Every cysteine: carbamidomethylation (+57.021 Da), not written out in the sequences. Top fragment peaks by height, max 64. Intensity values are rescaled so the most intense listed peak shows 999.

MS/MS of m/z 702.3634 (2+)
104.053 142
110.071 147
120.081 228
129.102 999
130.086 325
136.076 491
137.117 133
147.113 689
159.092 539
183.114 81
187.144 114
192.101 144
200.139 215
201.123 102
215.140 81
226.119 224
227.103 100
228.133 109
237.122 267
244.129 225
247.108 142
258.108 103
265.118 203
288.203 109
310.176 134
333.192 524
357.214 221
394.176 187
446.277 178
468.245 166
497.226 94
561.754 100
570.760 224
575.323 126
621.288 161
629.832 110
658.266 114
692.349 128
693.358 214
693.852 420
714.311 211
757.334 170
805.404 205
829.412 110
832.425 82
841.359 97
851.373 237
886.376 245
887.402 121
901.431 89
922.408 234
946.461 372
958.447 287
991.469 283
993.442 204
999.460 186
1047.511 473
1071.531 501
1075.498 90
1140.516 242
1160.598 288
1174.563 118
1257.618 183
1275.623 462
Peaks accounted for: 129.102: y1-H2O, 130.086: y1-NH3, 147.113: y1, 159.092: imm W, 187.144: IT-CO internal, 215.140: IT internal, 226.119: b2-H2O, 227.103: b2-NH3, 244.129: b2, 258.108: QE internal, 333.192: y2, 357.214: b3, 446.277: y3, 575.323: y4, 693.358: precursor-H2O^2, 693.852: precursor-NH3^2, 829.412: b7, 832.425: y6, 946.461: y7, 958.447: b8, 1047.511: y8, 1071.531: b9, 1160.598: y9, 1257.618: b10, 1275.623: y10
Call: KDITNQEELWK (medium) or KDITNQEEIWK (very low)
Observed mass: 1402.712 Da

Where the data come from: This sample is of Homo sapiens origin. Sample details: material: prostate tissue, FFPE radical prostatectomy; extract: whole cell protein extract, FASP digest; method: super-SILAC spike-in, SAX fractionation, Q Exactive. The proteins had been digested by trypsin. Fragmented by HCD.